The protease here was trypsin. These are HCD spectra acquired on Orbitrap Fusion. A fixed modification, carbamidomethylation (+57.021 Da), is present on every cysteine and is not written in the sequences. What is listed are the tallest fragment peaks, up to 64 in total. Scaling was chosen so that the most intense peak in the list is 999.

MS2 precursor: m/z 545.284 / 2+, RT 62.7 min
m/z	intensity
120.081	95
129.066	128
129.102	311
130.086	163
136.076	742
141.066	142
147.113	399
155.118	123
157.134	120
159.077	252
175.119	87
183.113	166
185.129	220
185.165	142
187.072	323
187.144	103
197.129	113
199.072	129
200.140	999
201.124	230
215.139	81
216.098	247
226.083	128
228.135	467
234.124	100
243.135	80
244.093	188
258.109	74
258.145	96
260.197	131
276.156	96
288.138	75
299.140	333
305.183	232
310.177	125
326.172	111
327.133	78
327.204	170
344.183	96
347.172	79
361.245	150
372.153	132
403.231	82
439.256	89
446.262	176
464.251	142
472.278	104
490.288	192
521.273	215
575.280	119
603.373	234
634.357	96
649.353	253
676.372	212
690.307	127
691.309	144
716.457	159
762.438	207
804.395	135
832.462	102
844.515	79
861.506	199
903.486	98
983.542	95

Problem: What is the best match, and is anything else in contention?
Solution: GEAGVMVGIEK
How sure: almost certain, 99%

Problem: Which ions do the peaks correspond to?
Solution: 129.102: y1-H2O, 130.086: y1-NH3, 147.113: y1, 159.077: a2, 187.072: b2, 258.109: b3, 258.145: y2-H2O, 276.156: y2, 446.262: y4, 676.372: y6, 832.462: y8
Looks chimeric with: NEQIIETIK, 2+, precursor 544.30. Ions: 244.093: b2, 260.197: y2, 361.245: y3, 372.153: b3, 490.288: y4, 603.373: y5, 716.457: y6, 844.515: y7